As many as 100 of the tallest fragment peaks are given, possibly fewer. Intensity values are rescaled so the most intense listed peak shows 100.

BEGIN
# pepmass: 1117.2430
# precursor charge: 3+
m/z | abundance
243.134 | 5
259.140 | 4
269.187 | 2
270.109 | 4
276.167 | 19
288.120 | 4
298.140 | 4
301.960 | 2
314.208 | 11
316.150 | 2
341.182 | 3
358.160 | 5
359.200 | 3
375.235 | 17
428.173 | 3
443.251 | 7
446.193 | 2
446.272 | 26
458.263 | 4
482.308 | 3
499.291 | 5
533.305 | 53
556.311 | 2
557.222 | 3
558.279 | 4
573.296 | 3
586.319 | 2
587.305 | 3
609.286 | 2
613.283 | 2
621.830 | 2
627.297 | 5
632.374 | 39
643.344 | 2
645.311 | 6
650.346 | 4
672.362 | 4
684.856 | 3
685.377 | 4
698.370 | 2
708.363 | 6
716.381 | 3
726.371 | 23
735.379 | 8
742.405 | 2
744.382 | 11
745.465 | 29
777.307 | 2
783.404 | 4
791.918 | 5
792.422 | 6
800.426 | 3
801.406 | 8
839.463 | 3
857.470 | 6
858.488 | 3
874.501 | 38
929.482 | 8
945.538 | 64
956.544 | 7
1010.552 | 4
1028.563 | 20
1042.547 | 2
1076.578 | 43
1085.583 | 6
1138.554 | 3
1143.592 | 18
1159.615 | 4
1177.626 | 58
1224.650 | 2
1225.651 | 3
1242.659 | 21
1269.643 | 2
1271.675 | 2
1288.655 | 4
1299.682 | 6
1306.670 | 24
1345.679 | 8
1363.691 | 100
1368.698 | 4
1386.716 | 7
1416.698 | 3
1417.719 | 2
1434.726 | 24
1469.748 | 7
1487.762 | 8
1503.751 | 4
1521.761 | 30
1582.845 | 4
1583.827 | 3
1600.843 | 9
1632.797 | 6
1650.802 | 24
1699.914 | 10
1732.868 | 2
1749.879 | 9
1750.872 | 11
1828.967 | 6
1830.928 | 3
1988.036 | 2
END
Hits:
* SLIEDSVGKVDVGSTLVESAGETMAEIVSAVTR	secure
Error: +3.0 ppm | Cleavages seen: 28 of 32 | Neutral mass: 3348.707 Da
Assigned peaks: 243.134 is IE internal; 259.140 is y2-NH3; 270.109 is ESA-H2O internal; 276.167 is y2; 288.120 is ESA internal; 298.140 is VES-H2O internal; 314.208 is b3; 316.150 is VES internal; 358.160 is IED internal; 375.235 is y3; 443.251 is b4; 446.272 is y4; 533.305 is y5; 558.279 is b5; 621.830 is b12++; 627.297 is b6-H2O; 632.374 is y6; 645.311 is b6; 650.346 is b13++; 684.856 is b14-H2O++; 716.381 is a7; 726.371 is b7-H2O; 735.379 is b15-H2O++; 744.382 is b7; 745.465 is y7; 791.918 is b16-H2O++; 792.422 is b16-H2O++ iso1; 801.406 is b8; 857.470 is y8-NH3; 874.501 is y8; 945.538 is y9; 1010.552 is b10-H2O; 1028.563 is b10; 1076.578 is y10; 1143.592 is b11; 1159.615 is y11-H2O; 1177.626 is y11; 1224.650 is b12-H2O; 1242.659 is b12; 1288.655 is y12-H2O; 1299.682 is b13; 1306.670 is y12; 1345.679 is y13-H2O; 1363.691 is y13; 1368.698 is b14-H2O; 1386.716 is b14; 1434.726 is y14; 1469.748 is b15-H2O; 1487.762 is b15; 1503.751 is y15-H2O; 1521.761 is y15; 1582.845 is b16-H2O; 1583.827 is b16-NH3; 1600.843 is b16; 1632.797 is y16-H2O; 1650.802 is y16; 1699.914 is b17; 1749.879 is y17; 1750.872 is y17 iso1; 1828.967 is b18

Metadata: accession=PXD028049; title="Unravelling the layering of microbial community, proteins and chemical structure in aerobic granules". Experimental condition: organism: microbial community (aerobic granular sludge); extract: cation exchange resin layer extraction, protein. The enzyme used for digestion was trypsin. The instrument used was Q Exactive HF.